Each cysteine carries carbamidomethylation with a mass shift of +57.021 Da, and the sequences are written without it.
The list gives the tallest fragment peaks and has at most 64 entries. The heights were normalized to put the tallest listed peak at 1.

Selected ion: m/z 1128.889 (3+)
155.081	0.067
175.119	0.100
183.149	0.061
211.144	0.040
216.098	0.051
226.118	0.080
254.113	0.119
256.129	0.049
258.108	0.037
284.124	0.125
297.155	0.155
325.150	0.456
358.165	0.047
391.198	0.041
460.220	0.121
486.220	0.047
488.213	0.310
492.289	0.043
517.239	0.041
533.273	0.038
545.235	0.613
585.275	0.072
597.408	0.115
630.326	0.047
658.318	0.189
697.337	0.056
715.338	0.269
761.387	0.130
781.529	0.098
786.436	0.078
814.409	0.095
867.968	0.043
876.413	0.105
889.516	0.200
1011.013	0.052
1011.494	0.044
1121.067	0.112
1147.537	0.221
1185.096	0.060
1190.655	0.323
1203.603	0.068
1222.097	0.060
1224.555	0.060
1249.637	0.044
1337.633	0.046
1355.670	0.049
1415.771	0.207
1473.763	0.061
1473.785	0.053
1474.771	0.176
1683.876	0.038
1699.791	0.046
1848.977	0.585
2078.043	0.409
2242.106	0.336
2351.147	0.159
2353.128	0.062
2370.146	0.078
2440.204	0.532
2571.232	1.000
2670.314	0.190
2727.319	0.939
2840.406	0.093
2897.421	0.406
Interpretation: (pyro)-QAAAYGLGVMAQYGGDNYRPFCTEALPLLVR
Estimated confidence: secure, 99%
Elemental formula: C152H230N40O44S2 | Monoisotopic mass: 3383.6431 Da | Intensity explained: 74% | Cleavages seen: 19 of 30 | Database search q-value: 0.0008 | Precursor neutral mass: 3383.645 Da | Residues the ladder does not order: Q1-A3, G15-D16, P20-E24, A25-L26, P27-V30
Peak annotations: 175.119 y1, 597.408 y5, 781.529 y7, 1415.771 y12, 786.436 y13²⁺, 867.968 y14²⁺, 1848.977 y15, 1011.013 y17²⁺, 2078.043 y18, 1121.067 y19²⁺, 1185.096 y20²⁺, 2440.204 y21, 2571.232 y22, 2670.314 y23, 2727.319 y24, 2840.406 y25, 2897.421 y26, 254.113 b3, 325.150 b4, 488.213 b5, 545.235 b6, 658.318 b7, 715.338 b8, 814.409 b9, 2351.147 y20-H2O, 155.081 a2, 226.118 a3, 297.155 a4, 460.220 a5, 517.239 a6, 630.326 a7, 183.149 int. LP-CO, 211.144 int. LP, 391.198 int. YGLG

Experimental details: The sample under study is from Cricetulus griseus. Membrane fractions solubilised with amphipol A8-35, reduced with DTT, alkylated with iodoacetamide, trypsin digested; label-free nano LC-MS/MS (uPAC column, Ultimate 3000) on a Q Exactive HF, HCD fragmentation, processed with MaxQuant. Proteolytic enzyme: trypsin. Measurements were performed with Q Exactive HF as the instrument. Fragment peaks have been charge-reduced to 1+ wherever their charge could be determined.